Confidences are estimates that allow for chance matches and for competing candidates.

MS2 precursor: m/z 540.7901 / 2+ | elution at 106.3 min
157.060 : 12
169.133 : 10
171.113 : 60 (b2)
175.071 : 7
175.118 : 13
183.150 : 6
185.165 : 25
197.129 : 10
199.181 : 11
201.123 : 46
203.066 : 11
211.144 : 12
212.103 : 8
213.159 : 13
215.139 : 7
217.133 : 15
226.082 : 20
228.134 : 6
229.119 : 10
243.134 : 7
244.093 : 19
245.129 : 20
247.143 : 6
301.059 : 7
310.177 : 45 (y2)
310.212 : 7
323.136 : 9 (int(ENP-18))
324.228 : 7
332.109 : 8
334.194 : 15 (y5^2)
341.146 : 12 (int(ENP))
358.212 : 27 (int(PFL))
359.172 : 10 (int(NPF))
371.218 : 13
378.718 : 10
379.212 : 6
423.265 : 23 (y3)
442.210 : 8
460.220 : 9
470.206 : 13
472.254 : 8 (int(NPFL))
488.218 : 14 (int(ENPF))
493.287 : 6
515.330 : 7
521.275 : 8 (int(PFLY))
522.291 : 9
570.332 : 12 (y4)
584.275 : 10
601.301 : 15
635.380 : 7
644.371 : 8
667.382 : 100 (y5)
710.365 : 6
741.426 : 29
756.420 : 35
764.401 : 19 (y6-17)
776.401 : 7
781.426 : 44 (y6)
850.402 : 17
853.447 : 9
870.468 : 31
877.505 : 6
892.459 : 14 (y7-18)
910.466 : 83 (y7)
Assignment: GIENPFLYK (confidence 99%)
Chemical formula: C52H77N11O14 | Theoretical neutral mass: 1079.5651 Da | Precursor mass error: +0.5 ppm | Bond coverage: 6 of 8 | Source protein: Alanine--tRNA ligase (alaS, O67323) | Residues: 311-319 | Observed mass: 1079.566 Da | Cleavage: one end was not made by the enzyme | Residues the ladder does not order: G1-I2, Y8-K9

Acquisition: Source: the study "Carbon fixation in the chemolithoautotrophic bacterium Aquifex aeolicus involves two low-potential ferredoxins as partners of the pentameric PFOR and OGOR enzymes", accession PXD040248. Source organism: Aquifex aeolicus. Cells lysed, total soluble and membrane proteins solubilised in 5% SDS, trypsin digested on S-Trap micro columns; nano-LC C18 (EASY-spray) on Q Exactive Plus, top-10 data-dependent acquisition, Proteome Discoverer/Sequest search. Sample conditions: strain: VF5; material: cells; medium: SME mineral medium with thiosulfate under H2/CO2; time: late exponential phase; extract: total protein extract (5% SDS), S-Trap digestion. Proteins were cut into peptides with trypsin. Fragmentation was done with HCD.